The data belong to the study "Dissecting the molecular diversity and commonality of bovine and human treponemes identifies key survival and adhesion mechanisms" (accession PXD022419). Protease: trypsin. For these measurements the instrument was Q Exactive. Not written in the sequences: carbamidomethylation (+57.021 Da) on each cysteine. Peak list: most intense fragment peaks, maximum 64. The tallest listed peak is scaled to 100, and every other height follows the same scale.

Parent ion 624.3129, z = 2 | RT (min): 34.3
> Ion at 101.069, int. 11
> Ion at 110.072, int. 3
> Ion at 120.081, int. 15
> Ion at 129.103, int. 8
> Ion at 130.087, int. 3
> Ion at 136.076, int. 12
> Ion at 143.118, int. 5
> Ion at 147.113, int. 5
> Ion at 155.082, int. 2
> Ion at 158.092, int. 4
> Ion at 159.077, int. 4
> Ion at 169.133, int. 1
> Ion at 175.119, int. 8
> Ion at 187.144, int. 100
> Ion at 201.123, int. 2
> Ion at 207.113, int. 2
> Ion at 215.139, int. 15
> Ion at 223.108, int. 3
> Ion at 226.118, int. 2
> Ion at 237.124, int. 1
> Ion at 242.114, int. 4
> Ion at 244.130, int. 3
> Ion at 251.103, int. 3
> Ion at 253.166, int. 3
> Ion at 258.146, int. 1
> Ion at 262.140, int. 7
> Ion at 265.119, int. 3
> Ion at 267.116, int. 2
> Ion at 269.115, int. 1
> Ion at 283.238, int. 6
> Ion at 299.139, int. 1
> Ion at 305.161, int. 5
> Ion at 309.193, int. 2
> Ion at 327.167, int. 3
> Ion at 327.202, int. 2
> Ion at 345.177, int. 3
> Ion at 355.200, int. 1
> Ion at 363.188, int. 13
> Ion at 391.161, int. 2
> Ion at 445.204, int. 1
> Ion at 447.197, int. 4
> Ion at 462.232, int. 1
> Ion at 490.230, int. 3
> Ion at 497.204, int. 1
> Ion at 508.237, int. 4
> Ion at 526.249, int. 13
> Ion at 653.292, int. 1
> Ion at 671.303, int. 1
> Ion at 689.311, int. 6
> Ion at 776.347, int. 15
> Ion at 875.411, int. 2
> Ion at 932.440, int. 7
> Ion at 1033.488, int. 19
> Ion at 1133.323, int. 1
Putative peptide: TITGVSYYTDK
Posterior probability: 0.99
Mods: none
Chemical formula: C56H86N12O20
Monoisotopic mass: 1246.6081 Da
Explained intensity: 72%
Backbone bonds with an ion: 9 of 10
Observed mass: 1246.611 Da
Marked peaks:
- y1-H2O, 129.103
- y1-NH3, 130.087
- Imm-Y, 136.076
- y1, 147.113
- TG internal, 159.077
- a2, 187.144
- b2, 215.139
- SY-CO internal, 223.108
- YT-CO internal, 237.124
- y2-H2O, 244.130
- SY internal, 251.103
- TGV internal, 258.146
- y2, 262.140
- YT internal, 265.119
- y3-H2O, 345.177
- b4-H2O, 355.200
- y3, 363.188
- y4-H2O, 508.237
- y4, 526.249
- y5-H2O, 671.303
- y5, 689.311
- y6, 776.347
- y7, 875.411
- y8, 932.440
- y9, 1033.488